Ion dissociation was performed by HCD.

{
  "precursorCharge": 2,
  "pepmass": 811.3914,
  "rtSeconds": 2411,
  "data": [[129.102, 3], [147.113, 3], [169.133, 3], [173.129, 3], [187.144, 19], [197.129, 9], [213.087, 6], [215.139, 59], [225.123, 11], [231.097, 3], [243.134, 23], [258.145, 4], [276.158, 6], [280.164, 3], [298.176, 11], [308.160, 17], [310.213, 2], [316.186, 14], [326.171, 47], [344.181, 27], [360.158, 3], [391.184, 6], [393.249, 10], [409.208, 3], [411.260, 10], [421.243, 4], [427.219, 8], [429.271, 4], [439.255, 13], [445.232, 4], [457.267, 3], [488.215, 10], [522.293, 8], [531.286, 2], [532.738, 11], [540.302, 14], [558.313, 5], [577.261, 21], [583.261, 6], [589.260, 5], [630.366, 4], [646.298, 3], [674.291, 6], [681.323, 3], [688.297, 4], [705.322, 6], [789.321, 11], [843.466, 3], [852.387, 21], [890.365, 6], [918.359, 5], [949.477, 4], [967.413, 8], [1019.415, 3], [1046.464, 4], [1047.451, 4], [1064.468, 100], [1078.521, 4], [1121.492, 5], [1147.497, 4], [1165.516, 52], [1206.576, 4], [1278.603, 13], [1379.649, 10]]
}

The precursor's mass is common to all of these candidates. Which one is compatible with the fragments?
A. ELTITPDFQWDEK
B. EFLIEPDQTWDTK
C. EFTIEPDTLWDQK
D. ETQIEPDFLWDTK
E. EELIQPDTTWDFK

A, sequence ELTITPDFQWDEK.

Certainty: very strong, 99%
Peak assignments: 147.113 (y1 +K), 276.158 (y2 +E), 391.184 (y3 +D), 577.261 (y4 +W), 705.322 (y5 +Q), 852.387 (y6 +F), 967.413 (y7 +D), 1064.468 (y8 +P), 532.738 (y8(2+)), 1165.516 (y9 +T), 583.261 (y9(2+)), 1278.603 (y10 +I), 1379.649 (y11 +T), 243.134 (b2 +EL), 344.181 (b3 +T), 457.267 (b4 +I), 558.313 (b5 +T), 129.102 (y1-H2O), 258.145 (y2-H2O), 688.297 (y5-NH3), 1046.464 (y8-H2O), 1047.451 (y8-NH3), 1147.497 (y9-H2O), 681.323 (y11-H2O(2+)), 225.123 (b2-H2O), 326.171 (b3-H2O), 439.255 (b4-H2O), 540.302 (b5-H2O), 215.139 (a2), 316.186 (a3), 429.271 (a4), 213.087 (PD internal), 360.158 (PDF internal), 427.219 (ITPD internal), 488.215 (PDFQ internal), 674.291 (PDFQW internal), 789.321 (PDFQWD internal)